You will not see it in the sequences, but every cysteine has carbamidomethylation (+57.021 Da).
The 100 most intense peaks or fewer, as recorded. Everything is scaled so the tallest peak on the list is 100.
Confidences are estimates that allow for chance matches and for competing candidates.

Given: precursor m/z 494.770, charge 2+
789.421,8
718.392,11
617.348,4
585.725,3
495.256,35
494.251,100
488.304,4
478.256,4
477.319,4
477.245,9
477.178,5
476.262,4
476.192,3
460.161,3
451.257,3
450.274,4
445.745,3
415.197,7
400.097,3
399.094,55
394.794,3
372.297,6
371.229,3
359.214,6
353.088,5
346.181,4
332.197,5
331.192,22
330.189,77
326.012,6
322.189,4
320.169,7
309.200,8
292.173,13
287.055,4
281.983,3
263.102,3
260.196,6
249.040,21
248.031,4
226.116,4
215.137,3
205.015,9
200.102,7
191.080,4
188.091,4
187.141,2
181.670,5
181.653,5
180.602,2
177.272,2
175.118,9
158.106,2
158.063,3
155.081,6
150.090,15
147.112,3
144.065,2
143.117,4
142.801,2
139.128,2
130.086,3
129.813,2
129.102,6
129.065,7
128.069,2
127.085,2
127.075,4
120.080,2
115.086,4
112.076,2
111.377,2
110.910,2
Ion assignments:
129.07 b2
129.10 y1-H2O
130.09 y1-NH3
147.11 y1
200.10 b3
260.20 y2
371.23 y3-H2O
488.30 y4
617.35 y5
718.39 y6
Rank 1: AGAATEVELK
Posterior probability: 0.90
Modified residues: none | Elemental formula: C42H73N11O16 | Monoisotopic mass: 987.5237 Da | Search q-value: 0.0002 | From protein: Chaperonin GroEL 2 (groEL2, P9WPE7) | Protein positions: 379-388 | Protein's organism: Mycobacterium tuberculosis | Measured neutral mass: 987.525 Da | Order taken from the database: A1-G2, V7-E8

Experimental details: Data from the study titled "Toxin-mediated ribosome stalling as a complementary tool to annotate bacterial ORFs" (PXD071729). Material from Mycobacterium tuberculosis H37Rv was analysed. Cleaved with trypsin. The mass spectrometer was Orbitrap Eclipse.